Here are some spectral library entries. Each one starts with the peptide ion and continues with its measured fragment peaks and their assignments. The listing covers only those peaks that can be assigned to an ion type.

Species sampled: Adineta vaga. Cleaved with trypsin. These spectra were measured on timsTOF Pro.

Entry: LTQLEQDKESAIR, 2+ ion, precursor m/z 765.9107
325.187 2 b3-H2O
343.198 2 b3
446.274 2 y4
456.284 1 b4
575.318 2 y5
585.326 1 b5
649.836 3 y11-H2O++
700.362 1 y12-H2O++
703.413 3 y6
818.438 4 y7
929.476 1 y8-NH3
946.497 5 y8
1075.538 7 y9
1188.625 6 y10
1298.661 7 y11-H2O
1316.684 10 y11
1417.729 9 y12
1530.815 100 precursor
Conf.: firm

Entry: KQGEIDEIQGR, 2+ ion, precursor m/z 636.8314
473.289 1 y4
602.329 2 y5
671.338 1 b6
830.442 5 y7
959.483 2 y8
1016.499 12 y9
1126.555 2 y10-H2O
1127.540 2 y10-NH3
1144.564 8 y10
1272.658 100 precursor
Conf.: firm

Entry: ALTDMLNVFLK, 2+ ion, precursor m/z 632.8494
260.196 4 y2
312.157 3 LTD-H2O internal
330.167 2 LTD internal
348.122 4 TDM internal
361.188 5 NVF internal
383.193 3 b4-H2O
401.208 6 b4
407.266 19 y3
458.245 4 MLNV internal
474.204 5 DMLN internal
474.272 4 LNVF internal
506.334 14 y4
514.242 4 b5-H2O
532.242 3 b5
588.323 6 y10-H2O++
603.353 3 y5-NH3
620.376 41 y5
645.325 7 b6
733.460 59 y6
741.354 2 b7-H2O
759.373 3 b7
840.424 11 b8-H2O
858.443 3 b8
864.503 44 y7
979.527 48 y8
987.505 3 b9-H2O
1062.566 9 y9-H2O
1080.575 100 y9
1176.651 8 y10-NH3
Conf.: firm